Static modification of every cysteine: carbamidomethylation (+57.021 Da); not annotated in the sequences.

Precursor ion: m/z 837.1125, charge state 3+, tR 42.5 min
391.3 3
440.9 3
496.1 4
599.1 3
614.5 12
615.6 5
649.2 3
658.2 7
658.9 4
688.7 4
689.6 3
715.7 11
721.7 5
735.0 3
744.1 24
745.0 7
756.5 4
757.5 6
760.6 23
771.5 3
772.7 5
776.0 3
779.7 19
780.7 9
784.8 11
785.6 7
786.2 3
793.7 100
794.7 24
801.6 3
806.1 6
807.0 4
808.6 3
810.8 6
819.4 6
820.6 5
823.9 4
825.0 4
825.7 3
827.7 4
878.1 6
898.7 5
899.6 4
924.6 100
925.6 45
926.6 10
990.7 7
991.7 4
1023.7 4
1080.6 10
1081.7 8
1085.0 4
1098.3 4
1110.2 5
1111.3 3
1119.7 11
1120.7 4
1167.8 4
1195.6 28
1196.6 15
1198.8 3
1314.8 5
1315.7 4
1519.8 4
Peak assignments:
715.7 → b14^2+
744.1 → b15^2+
756.5 → y8
793.7 → b16^2+
924.6 → y10
925.6 → y10 iso1
1023.7 → y11
1080.6 → y12
1081.7 → y12 iso1
1098.3 → y23^2+
1195.6 → b12
1196.6 → b12 iso1
1314.8 → y14
1315.7 → y14 iso1
Proposed sequence: ASRPLSASQPSLPHGVPAPSPAASAR
Confidence: 0.90
Chemical formula: C108H177N35O34 | Monoisotopic mass: 2508.3197 Da | Matched intensity: 55% | Cleavages seen: 6 of 25 | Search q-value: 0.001 | Source protein: Potassium/sodium hyperpolarization-activated cyclic nucleotide-gated channel 2 (Hcn2, O88703) | Protein positions: 788-813 | Taxon: Mus musculus | Measured neutral mass: 2508.316 Da | Order not fixed by the main ion series: A1-R3, P4-L12, P13-H14, P17-A18, P19-R26

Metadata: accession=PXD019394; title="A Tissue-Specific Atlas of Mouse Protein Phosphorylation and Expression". The sample comes from Mus musculus. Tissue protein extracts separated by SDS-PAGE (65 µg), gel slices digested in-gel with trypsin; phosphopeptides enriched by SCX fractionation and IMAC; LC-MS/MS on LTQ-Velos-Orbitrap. Conditions of this sample: run type: fraction series; material: brain; extract: whole proteome, in-gel tryptic digest; fraction: 5. The proteins were cleaved with trypsin. The fragments were produced by CID. Expect fragment mass errors of up to 0.5 m/z.